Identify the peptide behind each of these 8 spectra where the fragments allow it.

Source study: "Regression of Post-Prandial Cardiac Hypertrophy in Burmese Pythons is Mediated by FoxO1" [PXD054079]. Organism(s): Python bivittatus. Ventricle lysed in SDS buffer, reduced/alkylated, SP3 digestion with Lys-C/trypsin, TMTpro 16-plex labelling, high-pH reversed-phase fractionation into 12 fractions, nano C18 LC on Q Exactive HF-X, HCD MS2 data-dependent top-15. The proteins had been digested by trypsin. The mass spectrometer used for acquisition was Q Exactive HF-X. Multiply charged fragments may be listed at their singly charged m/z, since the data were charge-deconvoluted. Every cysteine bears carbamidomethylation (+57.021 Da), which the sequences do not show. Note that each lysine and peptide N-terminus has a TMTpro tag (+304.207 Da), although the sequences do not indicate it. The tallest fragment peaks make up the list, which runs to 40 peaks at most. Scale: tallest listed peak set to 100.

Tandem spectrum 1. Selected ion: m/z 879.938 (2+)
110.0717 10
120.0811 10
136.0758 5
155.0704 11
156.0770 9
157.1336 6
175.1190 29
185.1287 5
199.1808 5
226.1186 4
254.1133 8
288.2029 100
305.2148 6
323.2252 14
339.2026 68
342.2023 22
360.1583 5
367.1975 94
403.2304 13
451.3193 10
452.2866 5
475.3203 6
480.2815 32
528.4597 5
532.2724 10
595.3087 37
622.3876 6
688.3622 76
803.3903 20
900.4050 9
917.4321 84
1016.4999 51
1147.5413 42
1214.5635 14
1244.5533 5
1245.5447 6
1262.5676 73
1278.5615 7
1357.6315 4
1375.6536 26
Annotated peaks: nothing assigned
Interpretation: no confident match

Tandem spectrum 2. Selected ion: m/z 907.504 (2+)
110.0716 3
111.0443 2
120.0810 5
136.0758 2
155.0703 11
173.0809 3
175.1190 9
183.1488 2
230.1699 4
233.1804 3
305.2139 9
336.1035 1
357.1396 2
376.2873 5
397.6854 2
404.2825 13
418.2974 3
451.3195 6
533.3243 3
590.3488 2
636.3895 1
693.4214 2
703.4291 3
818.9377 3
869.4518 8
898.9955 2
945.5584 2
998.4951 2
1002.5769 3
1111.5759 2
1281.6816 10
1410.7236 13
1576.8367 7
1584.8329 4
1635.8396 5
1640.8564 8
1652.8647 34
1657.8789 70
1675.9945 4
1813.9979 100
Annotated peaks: nothing assigned
Interpretation: unidentified

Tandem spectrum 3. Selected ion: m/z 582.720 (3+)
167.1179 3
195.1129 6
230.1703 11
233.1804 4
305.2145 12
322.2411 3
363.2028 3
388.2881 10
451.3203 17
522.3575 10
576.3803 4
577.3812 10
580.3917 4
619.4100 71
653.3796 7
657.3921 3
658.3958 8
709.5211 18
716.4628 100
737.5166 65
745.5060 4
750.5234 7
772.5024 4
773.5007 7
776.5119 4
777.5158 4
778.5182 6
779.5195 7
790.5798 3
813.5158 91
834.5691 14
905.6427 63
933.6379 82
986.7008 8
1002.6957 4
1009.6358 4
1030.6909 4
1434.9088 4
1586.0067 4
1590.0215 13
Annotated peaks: 451.3203 y1, 522.3575 y2, 619.4100 y3, 716.4628 y4, 813.5158 y5, 1009.6358 y7, 737.5166 b1, 834.5691 b2, 933.6379 b3, 1030.6909 b4, 709.5211 a1, 905.6427 a3, 1002.6957 a4, 167.1179 internal PP-CO, 195.1129 internal PP, 363.2028 internal PPPA, 305.2145 intact tag
Interpretation: KPVPPPAK 0.98
Chemical formula: C64[13C]21H143N13[15N]6O18

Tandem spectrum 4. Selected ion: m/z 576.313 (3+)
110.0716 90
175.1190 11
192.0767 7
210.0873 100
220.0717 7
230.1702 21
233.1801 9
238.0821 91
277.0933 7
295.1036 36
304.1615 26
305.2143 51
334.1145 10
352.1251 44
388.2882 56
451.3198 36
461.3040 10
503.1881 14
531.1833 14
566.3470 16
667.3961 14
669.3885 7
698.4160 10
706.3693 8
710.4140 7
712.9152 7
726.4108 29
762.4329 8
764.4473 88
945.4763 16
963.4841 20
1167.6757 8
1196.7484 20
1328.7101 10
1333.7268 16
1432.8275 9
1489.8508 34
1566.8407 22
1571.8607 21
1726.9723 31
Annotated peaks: nothing assigned
Interpretation: no peptide assigned

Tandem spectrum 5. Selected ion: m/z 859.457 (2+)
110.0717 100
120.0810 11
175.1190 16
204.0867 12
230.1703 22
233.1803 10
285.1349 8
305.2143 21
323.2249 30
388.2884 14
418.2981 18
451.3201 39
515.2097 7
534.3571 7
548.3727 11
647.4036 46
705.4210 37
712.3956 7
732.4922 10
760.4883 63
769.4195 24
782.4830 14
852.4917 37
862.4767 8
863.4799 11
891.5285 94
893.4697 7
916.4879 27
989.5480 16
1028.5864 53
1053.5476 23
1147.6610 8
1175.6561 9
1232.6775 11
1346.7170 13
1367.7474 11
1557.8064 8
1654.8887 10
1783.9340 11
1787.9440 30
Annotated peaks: nothing assigned
Interpretation: unassigned

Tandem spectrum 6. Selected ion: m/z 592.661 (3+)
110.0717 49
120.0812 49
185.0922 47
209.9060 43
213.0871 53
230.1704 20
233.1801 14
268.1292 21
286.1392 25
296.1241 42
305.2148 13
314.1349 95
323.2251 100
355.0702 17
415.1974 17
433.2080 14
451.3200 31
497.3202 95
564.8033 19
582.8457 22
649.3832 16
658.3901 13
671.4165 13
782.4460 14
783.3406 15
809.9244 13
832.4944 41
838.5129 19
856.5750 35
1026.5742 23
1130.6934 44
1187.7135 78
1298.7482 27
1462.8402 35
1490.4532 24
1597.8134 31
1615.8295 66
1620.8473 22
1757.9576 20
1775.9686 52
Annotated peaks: nothing assigned
Interpretation: none found

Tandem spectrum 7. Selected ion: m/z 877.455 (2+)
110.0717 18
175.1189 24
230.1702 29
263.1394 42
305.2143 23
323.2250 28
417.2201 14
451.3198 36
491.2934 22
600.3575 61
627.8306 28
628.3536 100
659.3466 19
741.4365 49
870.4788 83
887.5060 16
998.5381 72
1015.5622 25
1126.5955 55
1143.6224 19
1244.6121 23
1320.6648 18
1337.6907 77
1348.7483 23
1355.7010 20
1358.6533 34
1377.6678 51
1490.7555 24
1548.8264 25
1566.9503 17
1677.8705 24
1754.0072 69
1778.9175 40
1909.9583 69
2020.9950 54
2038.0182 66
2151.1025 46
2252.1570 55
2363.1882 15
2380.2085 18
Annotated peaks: nothing assigned
Interpretation: not identified

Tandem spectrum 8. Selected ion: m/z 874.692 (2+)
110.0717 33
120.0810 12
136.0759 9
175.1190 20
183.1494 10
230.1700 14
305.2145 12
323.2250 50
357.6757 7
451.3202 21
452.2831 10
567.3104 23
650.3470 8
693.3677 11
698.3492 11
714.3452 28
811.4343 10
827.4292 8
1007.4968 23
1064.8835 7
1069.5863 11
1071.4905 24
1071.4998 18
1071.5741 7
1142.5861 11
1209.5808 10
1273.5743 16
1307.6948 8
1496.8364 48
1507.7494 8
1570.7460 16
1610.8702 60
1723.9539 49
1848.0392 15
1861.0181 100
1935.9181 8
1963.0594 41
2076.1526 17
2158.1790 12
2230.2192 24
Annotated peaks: nothing assigned
Interpretation: no confident match